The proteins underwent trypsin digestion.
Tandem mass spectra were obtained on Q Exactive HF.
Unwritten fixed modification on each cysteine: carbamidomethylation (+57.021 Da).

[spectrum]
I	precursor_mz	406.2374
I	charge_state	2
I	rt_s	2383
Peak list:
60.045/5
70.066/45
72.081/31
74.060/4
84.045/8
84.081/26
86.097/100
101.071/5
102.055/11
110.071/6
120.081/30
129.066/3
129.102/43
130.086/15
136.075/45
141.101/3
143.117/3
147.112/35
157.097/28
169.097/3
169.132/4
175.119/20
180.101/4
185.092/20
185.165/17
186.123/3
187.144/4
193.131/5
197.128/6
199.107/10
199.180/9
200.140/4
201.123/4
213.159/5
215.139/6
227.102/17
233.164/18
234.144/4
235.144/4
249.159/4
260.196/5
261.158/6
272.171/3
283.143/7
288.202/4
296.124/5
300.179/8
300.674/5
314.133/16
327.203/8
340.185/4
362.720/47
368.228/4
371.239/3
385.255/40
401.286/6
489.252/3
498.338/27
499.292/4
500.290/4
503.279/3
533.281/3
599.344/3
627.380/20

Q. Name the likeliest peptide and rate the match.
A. SPELPLR
How sure: 99%

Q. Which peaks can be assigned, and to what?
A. 60.045 [a1] | 70.066 [Imm-P] | 84.045 [Imm-E-H2O] | 86.097 [Imm-L/I] | 102.055 [Imm-E] | 157.097 [a2] | 175.119 [y1] | 185.092 [b2] | 199.107 [int. PE-CO] | 227.102 [int. PE] | 288.202 [y2] | 296.124 [b3-H2O] | 314.133 [b3] | 340.185 [int. PEL] | 362.720 [y6 2+] | 368.228 [y3-NH3] | 385.255 [y3] | 498.338 [y4] | 627.380 [y5]